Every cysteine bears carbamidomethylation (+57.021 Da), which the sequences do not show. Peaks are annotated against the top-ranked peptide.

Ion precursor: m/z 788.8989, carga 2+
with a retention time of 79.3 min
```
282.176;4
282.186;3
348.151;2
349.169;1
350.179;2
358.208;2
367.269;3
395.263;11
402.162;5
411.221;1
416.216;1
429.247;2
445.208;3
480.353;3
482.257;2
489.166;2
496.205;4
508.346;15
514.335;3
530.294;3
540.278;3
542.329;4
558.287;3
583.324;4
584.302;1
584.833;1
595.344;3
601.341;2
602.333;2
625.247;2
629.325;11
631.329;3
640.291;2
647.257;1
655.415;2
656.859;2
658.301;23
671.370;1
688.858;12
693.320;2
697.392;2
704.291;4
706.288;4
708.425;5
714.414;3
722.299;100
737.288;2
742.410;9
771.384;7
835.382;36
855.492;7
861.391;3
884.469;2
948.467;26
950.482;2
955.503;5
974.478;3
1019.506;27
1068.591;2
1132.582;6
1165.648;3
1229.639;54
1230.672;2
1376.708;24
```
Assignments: 349.169: y3 +DSK; 496.205: y4 +M(ox); 625.247: y5 +E; 722.299: y6 +P; 835.382: y7 +I; 948.467: y8 +L; 1019.506: y9 +A; 1132.582: y10 +L; 1229.639: y11 +P; 1376.708: y12 +F; 688.858: y12 2+; 348.151: b3 +AEF; 445.208: b4 +P; 558.287: b5 +L; 629.325: b6 +A; 742.410: b7 +L; 855.492: b8 +I; 658.301: y6-CH4SO; 704.291: y6-H2O; 771.384: y7-CH4SO; 884.469: y8-CH4SO; 955.503: y9-CH4SO; 1068.591: y10-CH4SO; 1165.648: y11-CH4SO; 656.859: y12-CH4SO 2+; 540.278: b5-H2O; 530.294: a5; 714.414: a7; 395.263: internal PLAL; 429.247: internal FPLA; 489.166: internal PEM(ox)D; 508.346: internal PLALI
Rank 1: AEFPLALIPEM(ox)DSK
Probability: 0.99
Other contenders: none
Mods: oxidation on M11; Chemical formula: C71H113N15O23S; Calculated mass: 1575.7854 Da; Intensity explained: 83%; Bond coverage: 10 of 13; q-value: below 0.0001; From protein: Leukocyte elastase inhibitor (LOC113059458, A0A6P6LGR1); Observed mass: 1575.783 Da

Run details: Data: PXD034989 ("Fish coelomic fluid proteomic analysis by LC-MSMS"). Protease used: trypsin. Spectra from timsTOF Pro.